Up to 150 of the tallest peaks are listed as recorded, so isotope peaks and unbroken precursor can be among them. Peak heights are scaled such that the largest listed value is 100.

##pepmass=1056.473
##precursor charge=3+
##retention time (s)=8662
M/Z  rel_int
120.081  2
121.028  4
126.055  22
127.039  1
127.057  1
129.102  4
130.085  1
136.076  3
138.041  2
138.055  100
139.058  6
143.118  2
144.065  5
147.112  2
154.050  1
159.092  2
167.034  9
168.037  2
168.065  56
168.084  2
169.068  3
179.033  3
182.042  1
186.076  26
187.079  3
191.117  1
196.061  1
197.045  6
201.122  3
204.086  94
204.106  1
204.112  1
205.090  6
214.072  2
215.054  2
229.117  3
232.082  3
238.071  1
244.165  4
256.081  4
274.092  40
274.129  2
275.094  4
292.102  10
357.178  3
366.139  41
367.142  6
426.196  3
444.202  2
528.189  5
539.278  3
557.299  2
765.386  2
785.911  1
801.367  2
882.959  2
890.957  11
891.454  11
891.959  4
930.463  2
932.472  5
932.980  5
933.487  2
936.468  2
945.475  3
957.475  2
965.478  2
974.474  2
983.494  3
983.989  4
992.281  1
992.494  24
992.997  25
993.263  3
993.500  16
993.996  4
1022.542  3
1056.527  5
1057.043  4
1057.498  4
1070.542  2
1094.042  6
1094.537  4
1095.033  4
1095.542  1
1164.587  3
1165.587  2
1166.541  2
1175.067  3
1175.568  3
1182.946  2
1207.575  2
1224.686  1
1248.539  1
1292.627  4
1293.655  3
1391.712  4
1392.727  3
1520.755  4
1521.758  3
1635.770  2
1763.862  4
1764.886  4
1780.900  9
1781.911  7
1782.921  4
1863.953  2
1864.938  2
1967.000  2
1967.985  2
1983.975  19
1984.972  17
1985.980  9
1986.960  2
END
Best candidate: DLQSLEDILHQVEN(+1386.49)K - 90%
Molecular formula: C129H211N25O66 | Matched intensity: 79% | Source protein: Fibrinogen gamma chain (FGG, P02679) | Organism: Homo sapiens | Neutral mass: 3166.397 Da
Labelled peaks: y1-H2O at 129.10, y1-NH3 at 130.09, oxonium HexNAc fragment at 138.06, oxonium HexNAc fragment iso1 at 139.06, oxonium HexNAc fragment at 144.07, y1 at 147.11, oxonium HexNAc-2H2O at 168.07, oxonium HexNAc-2H2O iso1 at 169.07, oxonium HexNAc-H2O at 186.08, oxonium HexNAc-H2O iso1 at 187.08, a2 at 201.12, oxonium HexNAc at 204.09, oxonium HexNAc iso1 at 205.09, b2 at 229.12, oxonium NeuAc-H2O at 274.09, oxonium NeuAc-H2O iso1 at 275.09, oxonium NeuAc at 292.10, b3 at 357.18, oxonium HexHexNAc at 366.14, oxonium HexHexNAc iso1 at 367.14, b4-H2O at 426.20, b4 at 444.20, oxonium Hex2HexNAc at 528.19, b5-H2O at 539.28, b5 at 557.30, b7 at 801.37, Y0 2+ at 890.96, Y0 2+ iso1 at 891.45, Y0 2+ iso2 at 891.96, Y1 2+ at 992.49, Y1 2+ iso1 at 993.00, Y1 2+ iso2 at 993.50, Y1 2+ iso3 at 994.00, Y2 2+ at 1094.04, Y2 2+ iso1 at 1094.54, Y2 2+ iso2 at 1095.03, Y2 2+ iso3 at 1095.54, b10 at 1164.59, b10 iso1 at 1165.59, Y3 2+ at 1175.07, Y3 2+ iso1 at 1175.57, y10-NH3 at 1207.58, b11 at 1292.63, b12 at 1391.71, b12 iso1 at 1392.73, b13 at 1520.76, b13 iso1 at 1521.76, Y0 at 1780.90, Y0 iso1 at 1781.91, Y0 iso2 at 1782.92, Y1 at 1983.98, Y1 iso1 at 1984.97, Y1 iso2 at 1985.98

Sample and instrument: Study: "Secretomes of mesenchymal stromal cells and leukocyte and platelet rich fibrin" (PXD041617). Species sampled: Homo sapiens. Digested with trypsin. Fragmentation was carried out by HCD, with LTQ Orbitrap Elite as the instrument.